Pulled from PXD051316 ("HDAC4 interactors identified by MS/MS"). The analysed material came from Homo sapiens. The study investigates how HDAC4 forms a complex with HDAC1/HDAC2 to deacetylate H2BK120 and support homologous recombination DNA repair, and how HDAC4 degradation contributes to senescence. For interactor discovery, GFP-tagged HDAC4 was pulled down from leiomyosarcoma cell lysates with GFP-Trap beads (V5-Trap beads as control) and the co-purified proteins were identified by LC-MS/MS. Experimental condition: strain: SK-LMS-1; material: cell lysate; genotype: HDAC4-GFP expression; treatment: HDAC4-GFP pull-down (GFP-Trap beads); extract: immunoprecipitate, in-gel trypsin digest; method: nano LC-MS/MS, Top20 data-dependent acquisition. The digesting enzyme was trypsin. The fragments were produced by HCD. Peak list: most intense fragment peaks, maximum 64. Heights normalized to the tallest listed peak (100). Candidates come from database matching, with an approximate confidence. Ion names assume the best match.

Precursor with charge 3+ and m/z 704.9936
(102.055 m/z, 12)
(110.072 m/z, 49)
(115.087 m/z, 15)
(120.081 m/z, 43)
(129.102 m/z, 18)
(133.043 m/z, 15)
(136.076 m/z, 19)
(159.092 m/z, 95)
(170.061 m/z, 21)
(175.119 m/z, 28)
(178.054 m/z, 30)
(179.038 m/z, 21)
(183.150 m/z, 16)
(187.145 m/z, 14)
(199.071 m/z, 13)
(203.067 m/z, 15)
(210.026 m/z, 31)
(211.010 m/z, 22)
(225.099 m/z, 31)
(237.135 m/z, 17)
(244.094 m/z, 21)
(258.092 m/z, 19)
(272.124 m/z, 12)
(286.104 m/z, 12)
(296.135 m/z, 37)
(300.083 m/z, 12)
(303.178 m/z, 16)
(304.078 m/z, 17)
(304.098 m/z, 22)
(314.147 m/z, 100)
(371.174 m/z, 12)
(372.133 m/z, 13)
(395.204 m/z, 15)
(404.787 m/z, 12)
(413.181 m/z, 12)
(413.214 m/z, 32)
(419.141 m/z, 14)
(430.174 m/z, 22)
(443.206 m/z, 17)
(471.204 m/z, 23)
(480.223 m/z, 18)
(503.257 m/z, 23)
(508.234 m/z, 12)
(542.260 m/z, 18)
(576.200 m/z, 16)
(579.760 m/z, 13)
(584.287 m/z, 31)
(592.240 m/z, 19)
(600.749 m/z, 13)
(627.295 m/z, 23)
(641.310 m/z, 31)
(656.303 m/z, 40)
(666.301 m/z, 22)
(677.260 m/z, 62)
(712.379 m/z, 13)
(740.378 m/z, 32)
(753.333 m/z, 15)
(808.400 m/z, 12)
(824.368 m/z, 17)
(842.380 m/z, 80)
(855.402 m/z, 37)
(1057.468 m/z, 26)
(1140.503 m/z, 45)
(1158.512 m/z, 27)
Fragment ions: 314.147 -> y3, 413.214 -> y4, 542.260 -> y5, 656.303 -> y6, 842.380 -> y7, 371.174 -> b3, 584.287 -> b6, 641.310 -> b7, 740.378 -> b8, 855.402 -> b9, 1057.468 -> b11, 1158.512 -> b12, 296.135 -> y3-H2O, 395.204 -> y4-H2O, 824.368 -> y7-H2O, 413.181 -> y7-NH3++, 1140.503 -> b12-H2O, 183.150 -> a2, 712.379 -> a8, 203.067 -> int DS, 225.099 -> int HS, 237.135 -> int VH, 244.094 -> int NE, 258.092 -> int PC(+57.02), 272.124 -> int GVD, 372.133 -> int PC(+57.02)GG, 419.141 -> int DSDT, 430.174 -> int WNE, 471.204 -> int PC(+57.02)GGV, 480.223 -> int NEVH, 102.055 -> E immonium, 110.072 -> H immonium, 133.043 -> C(cam) immonium, 159.092 -> W immonium
Candidates:
  LPC(+57.02)GGVGVDSDTIWNEVHSA | very strong, 98%
Modifications: carbamidomethylation on C3 | Molecular formula: C90H137N25O32S | Calculated monoisotopic mass: 2111.9582 Da | Error: +0.4 ppm | From protein: Histone deacetylase 4 (HDAC4, P56524) | Organism: Homo sapiens | Cleavage: one end was not made by the enzyme | Order taken from the database: L1-C3, G4-V6, S10-D11, H18-A20